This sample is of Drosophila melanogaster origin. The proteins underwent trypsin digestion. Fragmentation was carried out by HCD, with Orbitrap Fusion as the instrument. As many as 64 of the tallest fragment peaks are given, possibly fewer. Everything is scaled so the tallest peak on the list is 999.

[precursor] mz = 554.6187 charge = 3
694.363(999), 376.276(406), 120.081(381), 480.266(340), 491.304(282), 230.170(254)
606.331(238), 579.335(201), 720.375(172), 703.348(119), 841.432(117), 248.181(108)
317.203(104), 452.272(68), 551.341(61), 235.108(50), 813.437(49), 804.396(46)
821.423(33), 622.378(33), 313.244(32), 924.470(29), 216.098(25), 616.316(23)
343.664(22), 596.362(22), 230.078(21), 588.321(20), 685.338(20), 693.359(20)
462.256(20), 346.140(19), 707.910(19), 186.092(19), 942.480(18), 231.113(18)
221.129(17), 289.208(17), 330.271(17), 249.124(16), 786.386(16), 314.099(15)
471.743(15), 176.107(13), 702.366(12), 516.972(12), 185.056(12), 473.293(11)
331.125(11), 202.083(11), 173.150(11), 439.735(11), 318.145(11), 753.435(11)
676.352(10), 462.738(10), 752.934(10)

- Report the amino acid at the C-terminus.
  Lysine (K).

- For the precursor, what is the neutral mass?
  Using (m/z − 1.00728) × 3, the mass is 1660.834 Da.

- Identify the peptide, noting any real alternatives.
  (+229.16)-SYVDFTNDDK(+229.16)
Reliability: 0.99

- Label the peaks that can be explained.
    376.276 y1
  491.304 y2
  606.331 y3
  720.375 y4
  821.423 y5
  317.203 b1
  480.266 b2
  579.335 b3
  694.363 b4
  841.432 b5
  942.480 b6
  473.293 y2-H2O
  588.321 y3-H2O
  702.366 y4-H2O
  703.348 y4-NH3
  804.396 y5-NH3
  462.256 b2-H2O
  676.352 b4-H2O
  924.470 b6-H2O
  289.208 a1
  452.272 a2
  551.341 a3
  813.437 a5
  202.083 int. ND-CO
  216.098 int. TN
  221.129 int. FT-CO
  230.078 int. ND
  231.113 int. FT-H2O
  249.124 int. FT
  331.125 int. TND
  120.081 F immonium
  230.170 whole tag

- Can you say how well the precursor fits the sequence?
  The expected m/z is 554.6189, making the error -0.4 ppm.

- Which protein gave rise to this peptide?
  Trehalase (Treh, Q9W2M2), residues 258 to 267; the same sequence is also encoded elsewhere (other genes: 1).

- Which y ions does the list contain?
  y1, y2, y3, y4 and y5.